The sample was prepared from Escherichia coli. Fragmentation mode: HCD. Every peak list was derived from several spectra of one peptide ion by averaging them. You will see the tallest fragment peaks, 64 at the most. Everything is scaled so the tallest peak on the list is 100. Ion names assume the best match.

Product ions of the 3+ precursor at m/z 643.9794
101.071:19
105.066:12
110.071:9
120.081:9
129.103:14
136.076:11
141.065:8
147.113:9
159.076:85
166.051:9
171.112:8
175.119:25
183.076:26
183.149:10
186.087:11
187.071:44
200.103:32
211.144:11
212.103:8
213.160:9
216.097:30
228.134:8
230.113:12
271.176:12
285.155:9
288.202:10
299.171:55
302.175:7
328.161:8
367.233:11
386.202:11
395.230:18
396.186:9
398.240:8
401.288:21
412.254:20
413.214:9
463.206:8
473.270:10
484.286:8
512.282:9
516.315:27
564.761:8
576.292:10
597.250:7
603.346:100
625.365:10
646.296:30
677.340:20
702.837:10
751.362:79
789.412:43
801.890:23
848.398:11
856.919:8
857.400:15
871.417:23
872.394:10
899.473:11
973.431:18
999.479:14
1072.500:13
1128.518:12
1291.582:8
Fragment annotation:
y1 +R 175.119
y4 +C(cam)GA 463.206
y5 +L 576.292
y6 +T 677.340
y7 +H(cam) 871.417
y8 +Q 999.479
y9 +E 1128.518
y9^2+ 564.761
y10 +Y 1291.582
y10^2+ 646.296
y11^2+ +L 702.837
y12^2+ +P 751.362
y13^2+ +T 801.890
b2 +AQ 200.103
b3 +Q 328.161
y14-18^2+ 856.919
y14-17^2+ 857.400
b2-17 183.076
immonium Q 101.071
immonium H 110.071
immonium Y 136.076
Potential peptides: {"AQQTPLYEQH(cam)TLC(cam)GAR": "99%"}
Chemical formula: C81H128N26O27S
Protein: Aminomethyltransferase (gcvT, P27248)
Protein positions: 2-17
Organism: Escherichia coli